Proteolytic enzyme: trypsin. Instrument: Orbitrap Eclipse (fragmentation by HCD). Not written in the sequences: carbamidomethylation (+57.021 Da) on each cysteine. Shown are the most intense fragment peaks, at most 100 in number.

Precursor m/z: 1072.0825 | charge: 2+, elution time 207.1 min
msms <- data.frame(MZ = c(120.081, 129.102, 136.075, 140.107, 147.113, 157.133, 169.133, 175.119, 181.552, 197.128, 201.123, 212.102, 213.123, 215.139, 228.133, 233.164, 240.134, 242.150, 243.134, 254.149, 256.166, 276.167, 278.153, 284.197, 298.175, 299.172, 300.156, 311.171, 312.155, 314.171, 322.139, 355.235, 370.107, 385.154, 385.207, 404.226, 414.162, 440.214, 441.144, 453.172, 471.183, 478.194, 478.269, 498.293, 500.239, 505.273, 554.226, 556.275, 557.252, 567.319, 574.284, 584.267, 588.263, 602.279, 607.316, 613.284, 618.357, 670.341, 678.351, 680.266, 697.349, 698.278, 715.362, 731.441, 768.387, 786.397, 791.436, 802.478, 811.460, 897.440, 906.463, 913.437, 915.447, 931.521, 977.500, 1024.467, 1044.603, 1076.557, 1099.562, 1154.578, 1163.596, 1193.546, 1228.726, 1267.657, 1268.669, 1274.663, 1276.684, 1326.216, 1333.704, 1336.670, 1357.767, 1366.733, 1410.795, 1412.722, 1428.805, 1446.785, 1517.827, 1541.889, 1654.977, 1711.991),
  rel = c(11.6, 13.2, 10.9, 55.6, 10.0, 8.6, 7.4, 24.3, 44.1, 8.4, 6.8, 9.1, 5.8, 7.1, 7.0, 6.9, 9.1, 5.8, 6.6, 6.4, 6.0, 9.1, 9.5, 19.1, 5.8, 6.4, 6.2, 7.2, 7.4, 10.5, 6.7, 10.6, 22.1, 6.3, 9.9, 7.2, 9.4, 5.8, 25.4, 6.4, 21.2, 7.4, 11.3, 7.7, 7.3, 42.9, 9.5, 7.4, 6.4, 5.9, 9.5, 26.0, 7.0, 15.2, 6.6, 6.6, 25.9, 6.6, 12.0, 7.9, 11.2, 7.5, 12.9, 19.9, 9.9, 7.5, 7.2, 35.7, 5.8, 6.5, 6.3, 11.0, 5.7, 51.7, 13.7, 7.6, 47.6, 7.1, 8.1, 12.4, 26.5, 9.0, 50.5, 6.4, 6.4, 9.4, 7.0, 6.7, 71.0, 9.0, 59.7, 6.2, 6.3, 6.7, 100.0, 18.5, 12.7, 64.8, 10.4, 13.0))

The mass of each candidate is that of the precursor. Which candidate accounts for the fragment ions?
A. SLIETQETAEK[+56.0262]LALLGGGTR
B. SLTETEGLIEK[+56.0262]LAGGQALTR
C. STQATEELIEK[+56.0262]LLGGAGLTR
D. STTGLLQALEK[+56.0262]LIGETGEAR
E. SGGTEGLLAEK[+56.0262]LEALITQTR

Final answer: E, SGGTEGLLAEK[+56.0262]LEALITQTR. b and y ions that find a matching peak: 3 for A, 3 for B, 2 for C, 1 for D and 21 for E.

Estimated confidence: 90%
Assignments: 1428.805 (y12+), 1541.889 (y13+), 1357.767 (y11+), 931.521 (y8+), 1228.726 (y10+), 1044.603 (y9+), 505.273 (y4+), 802.478 (y7+), 584.267 (b7-H2O+), 618.357 (y5+), 175.119 (y1+), 471.183 (b6-H2O+), 731.441 (y6+), 284.197 (internal GLL), 602.279 (b7+), 1711.991 (y15+), 715.362 (b8+), 697.349 (b8-H2O+), 355.235 (internal GLLA), 314.171 (internal EK[+56.0262]), 1654.977 (y14+), 385.207 (internal AEK[+56.0262]), 768.387 (b9-H2O+), 574.284 (a7+), 414.162 (b5-H2O+), 276.167 (y2+), 197.128 (internal IT-H2O), 1099.562 (b11+), 498.293 (internal LAEK[+56.0262]), 786.397 (b9+), 404.226 (y3+), 215.139 (internal IT), 1412.722 (b14+), 243.134 (internal LE), 1410.795 (y12-H2O+), 300.156 (internal EGL), 915.447 (b10+)